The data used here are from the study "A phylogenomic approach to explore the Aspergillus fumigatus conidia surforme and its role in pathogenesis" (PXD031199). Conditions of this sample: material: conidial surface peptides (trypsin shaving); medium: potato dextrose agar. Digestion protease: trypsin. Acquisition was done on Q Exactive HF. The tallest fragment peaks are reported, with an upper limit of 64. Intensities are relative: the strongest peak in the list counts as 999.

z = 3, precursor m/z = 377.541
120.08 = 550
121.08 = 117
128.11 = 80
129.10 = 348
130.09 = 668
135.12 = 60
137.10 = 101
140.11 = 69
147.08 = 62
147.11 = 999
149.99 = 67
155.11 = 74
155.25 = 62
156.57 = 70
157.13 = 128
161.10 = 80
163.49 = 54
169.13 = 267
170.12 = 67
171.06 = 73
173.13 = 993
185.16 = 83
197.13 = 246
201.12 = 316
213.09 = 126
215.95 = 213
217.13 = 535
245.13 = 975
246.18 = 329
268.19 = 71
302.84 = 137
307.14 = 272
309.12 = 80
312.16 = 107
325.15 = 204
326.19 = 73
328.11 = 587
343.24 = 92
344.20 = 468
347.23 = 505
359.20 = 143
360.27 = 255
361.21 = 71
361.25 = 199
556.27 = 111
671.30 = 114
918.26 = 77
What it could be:
#1 FPVPDDITVK, probability 99%
Molecular formula: C53H83N11O16 | Theoretical neutral mass: 1129.6019 Da | Intensity explained: 73% | Neutral mass: 1129.601 Da
Fragment annotation: 147.11 (y1 +K), 246.18 (y2 +V), 347.23 (y3 +T), 245.13 (b2 +FP), 344.20 (b3 +V), 556.27 (b5 +PD), 671.30 (b6 +D), 129.10 (y1-H2O), 130.09 (y1-NH3), 326.19 (b3-H2O), 217.13 (a2), 169.13 (int. PV-CO), 173.13 (int. TV-CO), 197.13 (int. PV), 201.12 (int. TV), 213.09 (int. PD), 312.16 (int. VPD), 328.11 (int. PDD), 120.08 (imm(F))